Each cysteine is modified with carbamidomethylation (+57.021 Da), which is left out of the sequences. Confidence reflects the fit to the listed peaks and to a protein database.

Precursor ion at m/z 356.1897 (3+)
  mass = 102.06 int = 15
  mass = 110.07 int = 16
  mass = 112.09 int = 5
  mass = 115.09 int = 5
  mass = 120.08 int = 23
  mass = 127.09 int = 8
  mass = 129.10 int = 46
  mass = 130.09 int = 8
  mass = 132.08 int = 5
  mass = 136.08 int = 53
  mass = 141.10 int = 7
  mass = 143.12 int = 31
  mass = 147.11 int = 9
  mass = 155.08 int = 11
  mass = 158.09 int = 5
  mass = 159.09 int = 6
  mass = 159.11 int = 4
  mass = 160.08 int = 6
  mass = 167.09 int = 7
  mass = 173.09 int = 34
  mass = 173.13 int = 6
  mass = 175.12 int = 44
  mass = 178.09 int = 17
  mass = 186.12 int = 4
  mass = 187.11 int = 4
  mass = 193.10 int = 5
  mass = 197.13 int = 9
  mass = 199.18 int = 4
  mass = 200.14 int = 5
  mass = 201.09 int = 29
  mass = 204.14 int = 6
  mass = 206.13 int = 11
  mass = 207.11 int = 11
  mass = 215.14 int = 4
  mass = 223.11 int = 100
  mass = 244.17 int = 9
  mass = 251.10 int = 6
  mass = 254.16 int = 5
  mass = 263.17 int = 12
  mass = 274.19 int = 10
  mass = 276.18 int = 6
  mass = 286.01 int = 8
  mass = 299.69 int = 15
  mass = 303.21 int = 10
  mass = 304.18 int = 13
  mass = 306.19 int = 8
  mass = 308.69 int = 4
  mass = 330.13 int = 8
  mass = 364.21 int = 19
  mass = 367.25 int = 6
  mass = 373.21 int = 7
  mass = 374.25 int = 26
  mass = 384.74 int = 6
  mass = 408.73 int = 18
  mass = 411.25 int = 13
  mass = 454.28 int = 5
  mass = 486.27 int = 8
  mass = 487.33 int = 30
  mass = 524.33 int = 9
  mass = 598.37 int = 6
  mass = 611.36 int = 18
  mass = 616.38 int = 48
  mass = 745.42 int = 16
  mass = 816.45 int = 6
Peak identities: 102.06: immonium E; 112.09: immonium R-NH3; 136.08: immonium Y; 158.09: y1-NH3+; 173.09: internal AE-CO; 175.12: y1+; 200.14: internal AK; 201.09: internal AE; 223.11: a2+; 244.17: y4++; 251.10: b2+; 299.69: y5-H2O++; 303.21: y2+; 308.69: y5++; 330.13: internal AEE; 364.21: y6-H2O++; 373.21: y6++; 374.25: y3+; 408.73: y7++; 487.33: y4+; 598.37: y5-H2O+; 616.38: y5+; 745.42: y6+; 816.45: y7+
Call: SYAEELAKR
Confidence in the match: almost certain, 99%
Theoretical neutral mass: 1065.5455 Da; Mass error: +1.7 ppm; Protein match: Very-long-chain 3-oxoacyl-CoA reductase (HSD17B12, A0A5F5PMD5); Location: 65-73; Species: Equus caballus; Precursor neutral mass: 1065.547 Da

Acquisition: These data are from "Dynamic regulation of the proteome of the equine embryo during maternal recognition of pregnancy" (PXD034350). Origin (species): Equus caballus. The study examines how the proteome and transcriptome of the equine embryo change during maternal recognition of pregnancy. Embryos were collected by uterine flushing from mares on days 10 to 13 after ovulation, and proteins were compared mainly between small (≤5 mm) and large (≥7 mm) embryos. The peptides result from digestion with trypsin. The instrument was Q Exactive HF, and the fragmentation method was HCD.